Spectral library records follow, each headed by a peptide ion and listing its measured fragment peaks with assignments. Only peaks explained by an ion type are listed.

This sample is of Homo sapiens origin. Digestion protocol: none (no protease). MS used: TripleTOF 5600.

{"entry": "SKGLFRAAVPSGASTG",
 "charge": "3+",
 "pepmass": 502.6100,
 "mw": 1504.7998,
 "peak_list": [[159.076,7.5,"y2-H2O"],[177.087,29.9,"y2"],[216.134,13.0,"b2"],[224.102,12.1,"int(PSG-H2O)"],[242.112,15.2,"int(PSG)"],[246.108,7.5,"y3-H2O"],[264.119,8.5,"y3"],[313.151,16.8,"int(PSGA)"],[400.183,8.4,"int(PSGAS)"],[474.286,5.9,"int(GLFR)"],[576.266,4.9,"y7"],[831.493,25.5,"b8"],[902.561,41.7,"a9"],[930.557,100.0,"b9"],[1027.587,22.8,"b10"],[1096.624,9.4,"b11-H2O"],[1114.647,11.1,"b11"],[1153.645,9.7,"b12-H2O"],[1171.646,49.7,"b12"],[1214.705,14.4,"a13"],[1242.690,67.7,"b13"],[1329.734,66.4,"b14"],[1505.813,24.8,"parent"]]}
P(correct): 0.99

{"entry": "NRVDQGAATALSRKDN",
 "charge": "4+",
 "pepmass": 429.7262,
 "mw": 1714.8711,
 "peak_list": [[129.067,4.2,"int(GA)"],[145.098,6.1,"int(AT-CO)"],[173.094,6.3,"int(AT)"],[254.128,14.5,"b2-NH3"],[271.153,18.5,"b2"],[342.229,4.1,"a3"],[370.220,10.8,"b3"],[425.473,10.4,"parent-NH3(4+)"],[485.247,51.0,"b4"],[602.294,13.1,"y5-NH3"],[613.313,9.7,"b5"],[619.312,19.8,"y5"],[653.292,6.9,"b6-NH3"],[670.333,29.6,"b6"],[715.372,8.3,"y6-NH3"],[724.343,7.2,"b7-NH3"],[732.406,21.3,"y6"],[741.367,10.5,"b7"],[786.405,7.2,"y7-NH3"],[803.436,28.2,"y7"],[904.476,29.8,"y8"],[958.480,8.9,"y9-NH3"],[975.509,71.1,"y9"],[1046.565,18.2,"y10"],[1085.562,8.1,"y11-H2O"],[1103.591,44.4,"y11"],[1214.612,6.4,"y12-NH3"],[1715.885,100.0,"parent"]]}
P(correct): 0.99

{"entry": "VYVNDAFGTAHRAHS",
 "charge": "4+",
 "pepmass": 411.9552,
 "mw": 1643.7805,
 "peak_list": [[110.073,5.4,"immonium H"],[120.082,26.2,"immonium F"],[136.077,12.1,"immonium Y"],[205.097,3.5,"int(FG)"],[214.118,3.4,"int(VN)"],[225.098,3.3,"y2-H2O"],[230.077,5.3,"int(ND)"],[235.144,29.9,"a2"],[243.109,4.3,"y2"],[263.140,28.6,"b2"],[301.115,5.6,"int(NDA)"],[304.157,3.8,"y5(2+)"],[329.146,17.5,"int(VND)"],[362.209,9.5,"b3"],[365.204,3.6,"int(AHR)"],[377.183,4.7,"int(YVN)"],[470.249,9.4,"y4"],[476.251,9.1,"b4"],[502.265,3.9,"int(HRAH)"],[591.279,59.6,"b5"],[607.309,18.5,"y5"],[645.293,6.4,"b6-NH3"],[662.316,25.9,"b6"],[678.346,19.2,"y6"],[761.389,3.9,"y7-H2O"],[779.395,13.1,"y7"],[818.404,15.0,"y8-H2O"],[836.420,68.4,"y8"],[965.467,18.0,"y9-H2O"],[983.491,100.0,"y9"],[1054.524,8.3,"y10"],[1382.664,9.4,"y13"],[1545.729,4.6,"y14"]]}
P(correct): 0.99

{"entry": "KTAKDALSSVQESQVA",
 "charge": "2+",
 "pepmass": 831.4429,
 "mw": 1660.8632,
 "peak_list": [[429.277,20.0,"b4"],[597.335,21.2,"b6-H2O"],[615.340,26.7,"b6"],[728.442,66.8,"b7"],[815.457,25.9,"b8"],[902.496,34.4,"b9"],[983.555,38.4,"b10-H2O"],[1001.566,92.9,"b10"],[1111.603,18.4,"b11-H2O"],[1129.615,58.4,"b11"],[1258.661,74.5,"b12"],[1327.694,36.3,"b13-H2O"],[1345.692,51.7,"b13"],[1455.721,43.3,"b14-H2O"],[1473.750,90.3,"b14"],[1572.823,100.0,"b15"]]}
P(correct): 0.99